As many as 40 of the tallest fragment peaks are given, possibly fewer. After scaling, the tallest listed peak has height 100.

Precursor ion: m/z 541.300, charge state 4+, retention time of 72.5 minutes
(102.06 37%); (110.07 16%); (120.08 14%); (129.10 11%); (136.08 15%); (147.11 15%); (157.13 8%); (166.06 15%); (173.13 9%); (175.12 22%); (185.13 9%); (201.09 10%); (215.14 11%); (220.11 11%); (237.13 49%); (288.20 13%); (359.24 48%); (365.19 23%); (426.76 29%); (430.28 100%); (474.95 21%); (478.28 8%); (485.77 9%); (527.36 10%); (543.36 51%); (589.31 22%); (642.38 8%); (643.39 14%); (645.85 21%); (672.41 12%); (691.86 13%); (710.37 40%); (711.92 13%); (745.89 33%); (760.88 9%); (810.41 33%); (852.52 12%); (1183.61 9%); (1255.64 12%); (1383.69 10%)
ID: VHQLETQNRALEAELAALR
Est. probability: 0.99
Other candidates: none
Calculated mass: 2161.1604 Da
Explained intensity: 67%
Bond coverage: 12 of 18
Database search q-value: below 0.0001
Protein match: Alpha-internexin (Ina, P46660)
Residues: 112-130
Protein's organism: Mus musculus
Precursor neutral mass: 2161.171 Da
Order taken from the database: V1-H2, E5-A10
Ions assigned:
* 430.28 = y4
* 543.36 = y5
* 237.13 = b2
* 359.24 = y3
* 710.37 = b12^2
* 102.06 = immonium E
* 745.89 = b13^2
* 810.41 = b14^2
* 365.19 = b3
* 589.31 = b10^2
* 175.12 = y1
* 645.85 = b11^2
* 110.07 = immonium H
* 288.20 = y2
* 672.41 = y6
* 201.09 = internal-EA
* 185.13 = internal-AL
* 157.13 = internal-AL-CO
* 478.28 = b4

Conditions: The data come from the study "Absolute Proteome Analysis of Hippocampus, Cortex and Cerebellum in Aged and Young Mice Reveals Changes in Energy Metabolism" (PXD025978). Organism of origin: Mus musculus. Protease for the digest: trypsin. Instrument used: Q Exactive HF. Fragmentation used: HCD.